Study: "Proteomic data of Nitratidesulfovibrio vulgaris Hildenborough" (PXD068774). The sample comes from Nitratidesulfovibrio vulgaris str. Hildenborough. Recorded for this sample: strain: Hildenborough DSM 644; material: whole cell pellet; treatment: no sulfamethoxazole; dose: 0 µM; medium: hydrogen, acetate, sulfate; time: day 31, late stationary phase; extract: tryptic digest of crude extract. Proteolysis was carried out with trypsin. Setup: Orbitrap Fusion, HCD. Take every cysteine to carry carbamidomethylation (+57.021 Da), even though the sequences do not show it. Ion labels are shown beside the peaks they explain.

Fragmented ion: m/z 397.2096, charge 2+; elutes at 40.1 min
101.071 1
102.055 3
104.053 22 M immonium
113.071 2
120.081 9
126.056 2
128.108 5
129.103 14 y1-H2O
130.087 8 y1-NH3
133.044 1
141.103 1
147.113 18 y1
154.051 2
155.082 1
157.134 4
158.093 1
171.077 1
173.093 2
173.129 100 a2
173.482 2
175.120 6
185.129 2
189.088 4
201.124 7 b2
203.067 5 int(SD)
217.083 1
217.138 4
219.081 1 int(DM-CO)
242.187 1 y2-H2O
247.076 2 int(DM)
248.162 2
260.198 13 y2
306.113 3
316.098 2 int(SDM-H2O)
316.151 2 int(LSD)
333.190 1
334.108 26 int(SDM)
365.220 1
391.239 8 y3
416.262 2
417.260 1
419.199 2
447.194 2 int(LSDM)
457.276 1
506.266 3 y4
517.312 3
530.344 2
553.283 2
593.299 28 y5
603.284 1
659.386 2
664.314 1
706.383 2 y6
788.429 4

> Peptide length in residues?
Length: 7 residues.

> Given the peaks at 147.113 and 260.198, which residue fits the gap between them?
Gap: 113.085 | Match: leucine or isoleucine (L/I) | Residue mass: 113.084

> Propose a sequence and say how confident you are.
SLSDMIK (confidence 99%)